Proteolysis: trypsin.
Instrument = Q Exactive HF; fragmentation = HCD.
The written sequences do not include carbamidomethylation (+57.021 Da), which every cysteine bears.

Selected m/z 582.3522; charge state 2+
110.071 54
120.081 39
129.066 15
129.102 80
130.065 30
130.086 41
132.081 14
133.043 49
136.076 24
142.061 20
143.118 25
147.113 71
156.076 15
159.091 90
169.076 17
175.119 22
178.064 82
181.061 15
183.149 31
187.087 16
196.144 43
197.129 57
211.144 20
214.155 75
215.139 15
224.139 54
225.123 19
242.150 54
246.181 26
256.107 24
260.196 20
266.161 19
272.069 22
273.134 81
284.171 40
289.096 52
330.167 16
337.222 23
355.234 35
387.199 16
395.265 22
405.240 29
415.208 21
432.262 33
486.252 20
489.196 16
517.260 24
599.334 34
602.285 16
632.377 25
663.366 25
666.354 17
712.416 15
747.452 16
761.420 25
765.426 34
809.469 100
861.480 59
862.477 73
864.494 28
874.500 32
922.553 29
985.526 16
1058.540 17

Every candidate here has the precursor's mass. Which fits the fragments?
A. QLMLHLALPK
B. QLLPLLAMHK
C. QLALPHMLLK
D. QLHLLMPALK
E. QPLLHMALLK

The answer is B. Number of matched b and y ions: 3 for A, 11 for B, 4 for C, 4 for D and 3 for E.

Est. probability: 99%
Labelled peaks: 147.113: y1+, 284.171: y2+, 415.208: y3+, 486.252: y4+, 599.334: y5+, 712.416: y6+, 809.469: y7+, 405.240: y7++, 922.553: y8+, 242.150: b2+, 355.234: b3+, 129.102: y1-H2O+, 130.086: y1-NH3+, 266.161: y2-H2O+, 224.139: b2-H2O+, 225.123: b2-NH3+, 337.222: b3-H2O+, 214.155: a2+, 395.265: internal PLLA, 663.366: internal PLLAMH, 110.071: immonium H